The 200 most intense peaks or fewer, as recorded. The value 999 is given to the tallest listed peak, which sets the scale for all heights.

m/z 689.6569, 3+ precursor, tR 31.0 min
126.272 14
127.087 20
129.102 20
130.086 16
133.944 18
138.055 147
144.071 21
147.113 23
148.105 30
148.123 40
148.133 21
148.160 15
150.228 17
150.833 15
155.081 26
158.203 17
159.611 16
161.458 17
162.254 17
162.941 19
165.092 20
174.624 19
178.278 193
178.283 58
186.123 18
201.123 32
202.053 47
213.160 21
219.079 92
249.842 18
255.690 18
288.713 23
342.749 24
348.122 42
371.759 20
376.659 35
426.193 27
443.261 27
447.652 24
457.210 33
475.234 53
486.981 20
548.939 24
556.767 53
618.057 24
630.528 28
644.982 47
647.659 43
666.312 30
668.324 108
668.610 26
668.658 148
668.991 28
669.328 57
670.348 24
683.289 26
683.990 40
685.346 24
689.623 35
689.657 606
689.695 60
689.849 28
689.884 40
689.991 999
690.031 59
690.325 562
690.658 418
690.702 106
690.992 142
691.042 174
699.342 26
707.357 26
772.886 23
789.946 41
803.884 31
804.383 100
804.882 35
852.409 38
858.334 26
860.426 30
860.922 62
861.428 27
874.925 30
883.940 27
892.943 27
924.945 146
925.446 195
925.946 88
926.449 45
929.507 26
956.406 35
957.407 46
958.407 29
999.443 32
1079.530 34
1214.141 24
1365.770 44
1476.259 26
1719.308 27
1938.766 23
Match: AM(+15.99)EIVYHEEELLHYM(+15.99)K
ID confidence: 90%
Matched intensity: 27%
Source protein: Carbamoyl phosphate synthase pyrimidine-specific large chain (pyrAB, P25994)
Location: 716-731
Taxon: Bacillus subtilis
Observed mass: 2065.949 Da
Identified fragments: y1-H2O at 129.102; y1-NH3 at 130.086; y1 at 147.113; b2-CH4SO at 155.081; b2 at 219.079; b3 at 348.122; y3 at 457.210; prec-CH4SO(3+) at 668.324; prec-CH4SO(3+) iso1 at 668.658; prec-CH4SO(3+) iso2 at 668.991; prec-CH4SO(3+) iso3 at 669.328; prec(3+) at 689.657; y5 at 707.357; y12(2+) at 803.884; y13(2+) at 860.426; y13(2+) iso1 at 860.922; y13(2+) iso2 at 861.428; y14-CH4SO(2+) at 892.943; y14(2+) at 924.945; b8-CH4SO at 925.446; b8-CH4SO iso1 at 926.449

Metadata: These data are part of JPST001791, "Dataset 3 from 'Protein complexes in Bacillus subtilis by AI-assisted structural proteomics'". The sample was sourced from Bacillus subtilis subsp. subtilis str. 168. Sample details: strain: 168; material: cells, soluble proteome; treatment: in-cell crosslinking with DSSO; extract: crosslinked peptides enriched by cation exchange and size exclusion chromatography. Enzyme used for proteolysis: trypsin. MS used: Orbitrap Fusion Lumos.